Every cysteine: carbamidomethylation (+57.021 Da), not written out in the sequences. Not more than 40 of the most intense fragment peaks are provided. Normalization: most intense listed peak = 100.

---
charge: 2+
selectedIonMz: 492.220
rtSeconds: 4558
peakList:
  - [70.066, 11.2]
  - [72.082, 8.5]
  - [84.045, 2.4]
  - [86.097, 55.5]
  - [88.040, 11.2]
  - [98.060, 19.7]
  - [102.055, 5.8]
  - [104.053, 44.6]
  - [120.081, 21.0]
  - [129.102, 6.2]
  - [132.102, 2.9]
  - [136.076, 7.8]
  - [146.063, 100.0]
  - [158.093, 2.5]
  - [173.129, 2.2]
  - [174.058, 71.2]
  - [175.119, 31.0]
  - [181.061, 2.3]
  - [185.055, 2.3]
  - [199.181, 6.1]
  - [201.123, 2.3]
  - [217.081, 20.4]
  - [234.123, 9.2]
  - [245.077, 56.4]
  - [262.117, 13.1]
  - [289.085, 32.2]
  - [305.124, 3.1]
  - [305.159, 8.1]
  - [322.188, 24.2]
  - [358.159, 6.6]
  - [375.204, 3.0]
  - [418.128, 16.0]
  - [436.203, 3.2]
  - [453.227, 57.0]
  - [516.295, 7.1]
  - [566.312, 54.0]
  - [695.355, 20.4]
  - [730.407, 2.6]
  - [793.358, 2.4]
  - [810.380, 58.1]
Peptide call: [+42.0106]-MDELMFR
Confidence in the match: 0.99
Mods: acetylation on the N-terminus
Matched intensity: 87%
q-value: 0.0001
Source protein: Enoyl reductase (ER) domain-containing protein (PSYICH_LOCUS11760, A0A9P0D4U2)
Fragment ions: 175.119 (y1 +R), 322.188 (y2 +F), 453.227 (y3 +M), 566.312 (y4 +L), 695.355 (y5 +E), 810.380 (y6 +D), 174.058 (b1 +[+42.0106]-M), 289.085 (b2 +D), 418.128 (b3 +E), 158.093 (y1-NH3), 305.159 (y2-NH3), 436.203 (y3-NH3), 793.358 (y6-NH3), 146.063 (a1), 217.081 (internal DE-CO), 245.077 (internal DE), 358.159 (internal DEL), 84.045 (E-H2O immonium), 86.097 (L/I immonium), 88.040 (D immonium), 102.055 (E immonium), 104.053 (M immonium), 120.081 (F immonium)

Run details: In terms of species, the sample is from Psylliodes chrysocephalus. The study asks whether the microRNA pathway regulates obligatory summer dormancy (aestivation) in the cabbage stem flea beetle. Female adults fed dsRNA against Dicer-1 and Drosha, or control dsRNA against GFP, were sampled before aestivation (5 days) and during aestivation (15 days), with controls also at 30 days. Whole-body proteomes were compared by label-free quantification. Sample conditions: material: whole body, adult females (pool of 4). Protease: trypsin. The mass spectrometer used was Q Exactive, with HCD as the fragmentation method.